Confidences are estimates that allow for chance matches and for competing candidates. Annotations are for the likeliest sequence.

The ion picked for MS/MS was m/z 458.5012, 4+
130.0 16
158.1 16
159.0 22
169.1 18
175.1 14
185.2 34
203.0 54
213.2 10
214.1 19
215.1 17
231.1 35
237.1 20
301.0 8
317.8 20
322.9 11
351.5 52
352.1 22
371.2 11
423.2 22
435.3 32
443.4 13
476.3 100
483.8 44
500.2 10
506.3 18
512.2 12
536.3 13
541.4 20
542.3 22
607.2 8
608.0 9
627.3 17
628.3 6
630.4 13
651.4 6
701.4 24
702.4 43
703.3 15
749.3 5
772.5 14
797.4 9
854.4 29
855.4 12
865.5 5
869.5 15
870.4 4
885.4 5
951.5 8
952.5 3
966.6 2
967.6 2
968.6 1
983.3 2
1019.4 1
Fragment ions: 630.4 [y5] | 701.4 [y6 +A] | 351.5 [y6++] | 772.5 [y7 +A] | 869.5 [y8 +P] | 435.3 [y8++] | 966.6 [y9 +P] | 483.8 [y9++] | 322.9 [y9+++] | 237.1 [b2 +VH] | 423.2 [b3 +W] | 536.3 [b4 +I] | 607.2 [b5 +A] | 865.5 [b7 +EE] | 130.0 [y1-NH3] | 500.2 [y4-NH3] | 159.0 [imm. W] | 870.4 [y8 isotope]
Top candidate: VHWIAEEPPAALVRDK
Probability: 99%
Other candidates: n/a
Mods: none; Chemical formula: C84H131N23O23; Calculated mass: 1829.9788 Da; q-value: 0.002; Protein: Mitochondrial tRNA-specific 2-thiouridylase 1 (Trmu, Q9DAT5); Organism: Mus musculus; Measured neutral mass: 1829.976 Da

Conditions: The biological source of the sample is Mus musculus. Conditions of this sample: strain: Swiss; material: brain synaptic membrane fraction; time: postnatal day 15. The proteins had been digested by trypsin. MS2 spectra: HCD, acquired on Orbitrap Fusion. MS2 resolution: low (0.5 m/z tolerance).